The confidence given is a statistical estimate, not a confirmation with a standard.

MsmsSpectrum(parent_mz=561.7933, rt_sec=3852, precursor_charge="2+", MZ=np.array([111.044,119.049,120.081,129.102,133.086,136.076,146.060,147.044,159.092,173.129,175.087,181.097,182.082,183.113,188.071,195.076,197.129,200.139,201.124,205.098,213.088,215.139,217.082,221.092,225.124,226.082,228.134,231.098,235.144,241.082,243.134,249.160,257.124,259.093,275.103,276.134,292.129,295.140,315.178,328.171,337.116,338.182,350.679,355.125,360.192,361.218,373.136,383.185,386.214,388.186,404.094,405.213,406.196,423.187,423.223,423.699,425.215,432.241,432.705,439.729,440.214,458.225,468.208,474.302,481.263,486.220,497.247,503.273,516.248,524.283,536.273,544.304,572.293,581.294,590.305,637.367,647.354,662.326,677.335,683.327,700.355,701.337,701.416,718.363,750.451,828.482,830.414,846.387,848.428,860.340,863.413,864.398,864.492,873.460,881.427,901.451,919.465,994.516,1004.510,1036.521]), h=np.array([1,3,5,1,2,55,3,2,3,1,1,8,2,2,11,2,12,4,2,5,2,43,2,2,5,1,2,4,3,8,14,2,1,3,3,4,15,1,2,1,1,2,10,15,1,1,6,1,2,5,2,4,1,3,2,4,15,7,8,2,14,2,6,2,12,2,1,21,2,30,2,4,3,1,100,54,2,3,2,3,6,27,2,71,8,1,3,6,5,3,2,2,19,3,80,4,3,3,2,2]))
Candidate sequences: {"EENILVSRY": "99%"}
Formula: C49H79N13O17; Error: +0.3 ppm; Matched intensity: 27%; Bond coverage: 7 of 8; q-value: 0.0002; Source protein: Tubulin polyglutamylase TTLL5 (TTLL5, Q6EMB2); Position in protein: 202-210; Order not shown by the fragments: none
Peak annotations: y1+ = 182.082, y2+ = 338.182, y3+ = 425.215, y4+ = 524.283, y5+ = 637.367, y6+ = 750.451, y7+ = 864.492, b2+ = 259.093, b3+ = 373.136, b4+ = 486.220, b2-H2O+ = 241.082, b3-H2O+ = 355.125, b4-H2O+ = 468.208, b5-H2O+ = 581.294, a2+ = 231.098, a4+ = 458.225, immonium Y = 136.076
Probably co-isolated: ELYQSARAW (2+), giving y1+ = 205.098, b2+ = 243.134, y2+ = 276.134, b3+ = 406.196, y4+ = 503.273, y5+ = 590.305, y6+ = 718.363, b7+ = 848.428, y7+ = 881.427, b8+ = 919.465, y8+ = 994.516

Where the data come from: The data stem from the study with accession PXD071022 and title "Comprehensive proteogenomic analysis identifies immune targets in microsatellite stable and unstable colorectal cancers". The sample was prepared from Homo sapiens. Experimental condition: material: primary tumor tissue (large intestine); clinical group: colorectal adenocarcinoma; extract: HLA class I peptides (W6/32 immunoprecipitation). Which protease was used? None; the peptides were measured undigested. The instrument in this experiment was Orbitrap Ascend.